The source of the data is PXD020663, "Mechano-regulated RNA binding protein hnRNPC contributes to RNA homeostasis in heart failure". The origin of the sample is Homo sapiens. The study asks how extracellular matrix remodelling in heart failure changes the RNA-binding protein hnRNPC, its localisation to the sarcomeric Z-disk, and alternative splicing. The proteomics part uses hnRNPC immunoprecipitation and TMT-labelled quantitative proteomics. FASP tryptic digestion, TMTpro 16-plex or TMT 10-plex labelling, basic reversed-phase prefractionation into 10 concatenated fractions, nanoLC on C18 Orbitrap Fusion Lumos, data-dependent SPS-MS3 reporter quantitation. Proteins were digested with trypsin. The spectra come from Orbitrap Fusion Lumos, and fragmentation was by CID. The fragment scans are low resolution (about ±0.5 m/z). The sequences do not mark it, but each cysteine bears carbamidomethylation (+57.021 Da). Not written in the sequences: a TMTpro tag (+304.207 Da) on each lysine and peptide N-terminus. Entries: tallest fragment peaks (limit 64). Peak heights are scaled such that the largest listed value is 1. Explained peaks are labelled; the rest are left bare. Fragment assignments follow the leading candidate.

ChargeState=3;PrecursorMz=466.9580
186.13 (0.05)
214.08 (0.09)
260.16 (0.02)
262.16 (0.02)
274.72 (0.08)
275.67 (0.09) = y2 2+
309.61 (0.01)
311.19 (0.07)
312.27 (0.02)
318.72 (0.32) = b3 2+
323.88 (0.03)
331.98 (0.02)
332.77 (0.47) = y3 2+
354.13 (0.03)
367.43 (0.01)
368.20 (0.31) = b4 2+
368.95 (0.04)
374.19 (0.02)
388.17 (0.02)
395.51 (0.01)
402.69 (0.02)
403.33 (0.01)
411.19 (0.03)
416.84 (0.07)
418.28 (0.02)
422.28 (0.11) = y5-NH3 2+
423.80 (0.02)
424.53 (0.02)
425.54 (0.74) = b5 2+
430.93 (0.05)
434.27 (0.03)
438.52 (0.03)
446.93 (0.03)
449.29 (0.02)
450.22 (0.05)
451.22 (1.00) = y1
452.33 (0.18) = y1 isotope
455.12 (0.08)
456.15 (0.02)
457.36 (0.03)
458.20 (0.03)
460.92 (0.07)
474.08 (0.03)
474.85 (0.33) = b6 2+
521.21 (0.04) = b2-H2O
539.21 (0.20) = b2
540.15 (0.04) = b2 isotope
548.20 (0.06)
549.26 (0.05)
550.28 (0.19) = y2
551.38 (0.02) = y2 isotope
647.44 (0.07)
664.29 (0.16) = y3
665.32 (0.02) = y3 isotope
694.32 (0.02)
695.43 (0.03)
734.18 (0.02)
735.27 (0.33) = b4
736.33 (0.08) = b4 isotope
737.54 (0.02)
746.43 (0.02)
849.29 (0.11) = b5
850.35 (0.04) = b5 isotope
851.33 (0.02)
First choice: SFPVNVK (good)
Mods: only the fixed ones | Theoretical neutral mass: 1397.8528 Da | Error: -0.4 ppm | Explained intensity: 76% | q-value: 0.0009 | From protein: Titin (TTN, Q8WZ42) | Location: 24635-24641